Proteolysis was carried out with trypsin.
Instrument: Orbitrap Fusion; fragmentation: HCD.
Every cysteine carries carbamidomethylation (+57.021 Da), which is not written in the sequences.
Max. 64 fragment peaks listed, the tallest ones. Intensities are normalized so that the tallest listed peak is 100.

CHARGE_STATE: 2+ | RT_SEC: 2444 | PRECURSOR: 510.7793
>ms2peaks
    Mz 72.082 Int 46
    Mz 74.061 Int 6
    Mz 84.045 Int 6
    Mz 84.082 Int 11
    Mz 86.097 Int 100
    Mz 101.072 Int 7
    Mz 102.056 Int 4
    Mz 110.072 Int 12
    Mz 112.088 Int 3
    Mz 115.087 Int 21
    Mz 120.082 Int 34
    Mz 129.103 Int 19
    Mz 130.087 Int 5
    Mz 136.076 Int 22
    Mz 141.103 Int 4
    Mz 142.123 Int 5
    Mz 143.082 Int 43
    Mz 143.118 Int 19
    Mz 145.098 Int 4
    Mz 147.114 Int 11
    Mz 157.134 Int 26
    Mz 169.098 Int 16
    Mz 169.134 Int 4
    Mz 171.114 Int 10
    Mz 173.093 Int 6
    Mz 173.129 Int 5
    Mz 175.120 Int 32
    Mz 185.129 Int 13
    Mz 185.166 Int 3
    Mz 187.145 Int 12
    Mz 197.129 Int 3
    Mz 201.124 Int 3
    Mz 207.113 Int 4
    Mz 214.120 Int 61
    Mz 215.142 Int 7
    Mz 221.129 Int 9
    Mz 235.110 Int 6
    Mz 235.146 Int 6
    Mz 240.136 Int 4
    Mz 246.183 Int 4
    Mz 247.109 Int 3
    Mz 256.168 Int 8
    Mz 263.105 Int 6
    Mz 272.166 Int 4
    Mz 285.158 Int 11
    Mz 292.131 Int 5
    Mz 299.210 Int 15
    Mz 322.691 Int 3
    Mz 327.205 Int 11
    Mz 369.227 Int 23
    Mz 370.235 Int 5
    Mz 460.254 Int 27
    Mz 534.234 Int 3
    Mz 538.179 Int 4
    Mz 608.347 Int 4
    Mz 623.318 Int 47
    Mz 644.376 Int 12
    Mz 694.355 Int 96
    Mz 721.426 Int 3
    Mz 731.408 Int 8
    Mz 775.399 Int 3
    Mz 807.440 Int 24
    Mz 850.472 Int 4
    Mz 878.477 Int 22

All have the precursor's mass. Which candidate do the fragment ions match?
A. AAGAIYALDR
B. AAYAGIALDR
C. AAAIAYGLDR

Pick C, AAAIAYGLDR. Matching b and y ions: 4 for A, 6 for B and 10 for C.

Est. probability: 0.99
Fragment assignments: 175.120 (y1), 460.254 (y4), 623.318 (y5), 694.355 (y6), 807.440 (y7), 878.477 (y8), 143.082 (b2), 214.120 (b3), 327.205 (b4), 731.408 (b8), 115.087 (a2), 299.210 (a4), 143.118 (internal GL-28), 157.134 (internal AI-28), 171.114 (internal GL), 185.129 (internal AI), 207.113 (internal AY-28), 235.110 (internal AY), 256.168 (internal AAI), 292.131 (internal AYG), 86.097 (L/I immonium), 112.088 (R-17 immonium), 136.076 (Y immonium)